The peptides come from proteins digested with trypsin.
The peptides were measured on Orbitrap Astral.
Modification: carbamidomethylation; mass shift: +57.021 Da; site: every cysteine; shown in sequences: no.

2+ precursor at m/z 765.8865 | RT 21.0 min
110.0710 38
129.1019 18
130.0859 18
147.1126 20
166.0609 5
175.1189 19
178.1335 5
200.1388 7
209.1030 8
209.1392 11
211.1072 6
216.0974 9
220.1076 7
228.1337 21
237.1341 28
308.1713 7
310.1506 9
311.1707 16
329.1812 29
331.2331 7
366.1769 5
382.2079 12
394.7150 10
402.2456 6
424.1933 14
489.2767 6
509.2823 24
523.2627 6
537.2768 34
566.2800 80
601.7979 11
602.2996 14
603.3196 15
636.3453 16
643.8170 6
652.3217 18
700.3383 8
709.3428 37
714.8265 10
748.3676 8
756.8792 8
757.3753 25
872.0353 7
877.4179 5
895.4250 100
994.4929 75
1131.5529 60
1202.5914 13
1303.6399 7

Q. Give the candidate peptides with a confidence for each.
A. INTAHVEYNSNIR - 99%

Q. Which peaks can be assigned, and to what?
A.
110.0710  immonium H
175.1189  y1
200.1388  a2
209.1030  int. AH
209.1392  int. HV-CO
211.1072  b2-NH3
216.0974  int. NT
228.1337  b2
237.1341  int. HV
308.1713  int. AHV
310.1506  int. TAH
311.1707  b3-H2O
329.1812  b3
366.1769  int. HVE
382.2079  b4-H2O
402.2456  y3
424.1933  int. NTAH
489.2767  y4
509.2823  a5
537.2768  b5
566.2800  y9++
601.7979  y10++
602.2996  y10++ M+1
603.3196  y5
636.3453  b6
652.3217  y11++
700.3383  y12-H2O++
709.3428  y12++
748.3676  b7-NH3
756.8792  prec-H2O++
757.3753  prec-NH3++
877.4179  y7-H2O
895.4250  y7
994.4929  y8
1131.5529  y9
1202.5914  y10
1303.6399  y11

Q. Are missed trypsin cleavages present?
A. Missed cleavages: none.